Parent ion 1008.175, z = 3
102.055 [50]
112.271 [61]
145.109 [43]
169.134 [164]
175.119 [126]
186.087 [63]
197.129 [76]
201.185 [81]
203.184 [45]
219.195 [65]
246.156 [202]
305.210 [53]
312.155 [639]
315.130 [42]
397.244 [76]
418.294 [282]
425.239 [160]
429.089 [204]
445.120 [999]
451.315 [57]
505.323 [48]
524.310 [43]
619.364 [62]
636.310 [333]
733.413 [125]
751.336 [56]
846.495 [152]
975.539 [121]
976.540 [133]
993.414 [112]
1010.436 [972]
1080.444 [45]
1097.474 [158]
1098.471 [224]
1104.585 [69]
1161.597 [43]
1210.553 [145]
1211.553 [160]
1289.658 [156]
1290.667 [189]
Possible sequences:
  (itraq8)-ISNGGLEEGQPVDLVLSC(cam)VDNFEAR [0.50]
  (itraq8)-LSNGGLEEGQPVDLVLSC(cam)VDNFEAR [0.50]
Precursor neutral mass: 3021.503 Da
Peak annotations (top candidate):
y1 175.119
y2 246.156
y5 636.310
y6 751.336
y8 1010.436
y9 1097.474
y10 1210.553
b1 418.294
b2 505.323
b3 619.364
b5 733.413
b6 846.495
b7 975.539
b8 1104.585
b9 1161.597
b10 1289.658
y8-NH3 993.414
y9-NH3 1080.444
internal PV-CO 169.134
internal GQ 186.087
internal PV 197.129
internal PVD 312.155
internal EGQ 315.130
internal PVDL 425.239
internal PVDLV 524.310
immonium E 102.055
whole tag 305.210
b7 isotope 976.540
y10 isotope 1211.553
b10 isotope 1290.667

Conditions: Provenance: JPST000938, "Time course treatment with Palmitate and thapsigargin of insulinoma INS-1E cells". Organism: Rattus rattus. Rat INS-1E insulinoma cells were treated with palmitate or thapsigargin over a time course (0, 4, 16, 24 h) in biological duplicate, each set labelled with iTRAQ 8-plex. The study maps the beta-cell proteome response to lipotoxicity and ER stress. Enzyme: trypsin. Which instrument and fragmentation? LTQ Orbitrap Velos and HCD.